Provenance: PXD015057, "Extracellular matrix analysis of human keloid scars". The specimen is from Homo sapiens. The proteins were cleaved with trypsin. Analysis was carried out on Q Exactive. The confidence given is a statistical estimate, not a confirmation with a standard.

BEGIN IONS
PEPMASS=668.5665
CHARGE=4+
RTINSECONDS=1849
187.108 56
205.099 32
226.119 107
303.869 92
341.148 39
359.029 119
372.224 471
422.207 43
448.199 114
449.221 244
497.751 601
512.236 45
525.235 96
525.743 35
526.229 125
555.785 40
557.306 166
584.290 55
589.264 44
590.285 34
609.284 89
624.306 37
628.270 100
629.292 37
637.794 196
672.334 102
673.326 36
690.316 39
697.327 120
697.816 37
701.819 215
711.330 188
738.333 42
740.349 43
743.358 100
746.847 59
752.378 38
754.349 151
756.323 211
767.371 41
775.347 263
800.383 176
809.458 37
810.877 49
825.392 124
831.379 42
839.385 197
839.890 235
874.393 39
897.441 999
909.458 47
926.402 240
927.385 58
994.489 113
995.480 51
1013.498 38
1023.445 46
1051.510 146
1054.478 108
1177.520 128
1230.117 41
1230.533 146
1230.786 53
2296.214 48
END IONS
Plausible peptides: {"GAP(ox)GDRGEP(ox)GPPGPAGFAGPPGADGQPGAK": "tentative"}
Fragment annotation:
y10: 897.441
y11 2+: 497.751
y4: 372.224
b17 2+: 775.347
y10 2+: 449.221
b10: 926.402
b19 2+ isotope: 839.890
b16 2+: 701.819
b8: 756.323
b19 2+: 839.385
b14 2+: 637.794
y9: 800.383
y6: 557.306
y12: 1051.510
b13: 1177.520
y11: 994.489
internal-QP: 226.119
y7: 672.334
internal-P(ox)GDRGE: 628.270
y8: 743.358
b7-H2O: 609.284
b18 2+: 810.877
b11: 1023.445
b11 2+: 512.236
b13 2+: 589.264
y18-H2O 2+: 767.371
internal-GF: 205.099